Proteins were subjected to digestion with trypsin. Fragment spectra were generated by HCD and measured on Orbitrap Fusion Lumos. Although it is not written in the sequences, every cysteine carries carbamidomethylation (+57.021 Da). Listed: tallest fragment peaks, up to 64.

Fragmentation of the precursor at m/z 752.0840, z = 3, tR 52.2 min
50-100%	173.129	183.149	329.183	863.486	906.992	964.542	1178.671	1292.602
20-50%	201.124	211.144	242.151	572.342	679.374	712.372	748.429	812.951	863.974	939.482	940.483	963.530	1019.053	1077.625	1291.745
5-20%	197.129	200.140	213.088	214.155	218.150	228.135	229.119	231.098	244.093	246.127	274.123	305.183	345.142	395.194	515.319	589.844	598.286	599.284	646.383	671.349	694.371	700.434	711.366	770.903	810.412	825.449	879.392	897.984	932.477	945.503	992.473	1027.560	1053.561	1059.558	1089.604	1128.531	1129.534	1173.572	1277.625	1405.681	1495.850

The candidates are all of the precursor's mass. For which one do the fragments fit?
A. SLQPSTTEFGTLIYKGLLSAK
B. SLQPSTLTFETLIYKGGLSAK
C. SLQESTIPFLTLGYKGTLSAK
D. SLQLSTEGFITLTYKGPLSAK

Option D, SLQLSTEGFITLTYKGPLSAK.

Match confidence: 99%
What each peak is: 218.150 -> y2, 305.183 -> y3, 515.319 -> y5, 572.342 -> y6, 700.434 -> y7, 863.486 -> y8, 964.542 -> y9, 1077.625 -> y10, 1178.671 -> y11, 589.844 -> y11++, 1291.745 -> y12, 646.383 -> y12++, 1495.850 -> y14, 748.429 -> y14++, 812.951 -> y15++, 906.992 -> y17++, 963.530 -> y18++, 1027.560 -> y19++, 201.124 -> b2, 329.183 -> b3, 1019.053 -> b19++, 200.140 -> y2-H2O, 897.984 -> y17-H2O++, 173.129 -> a2, 183.149 -> internal PL-CO, 211.144 -> internal PL, 213.088 -> internal TE-H2O, 214.155 -> internal LQ-CO, 231.098 -> internal TE, 242.151 -> internal LQ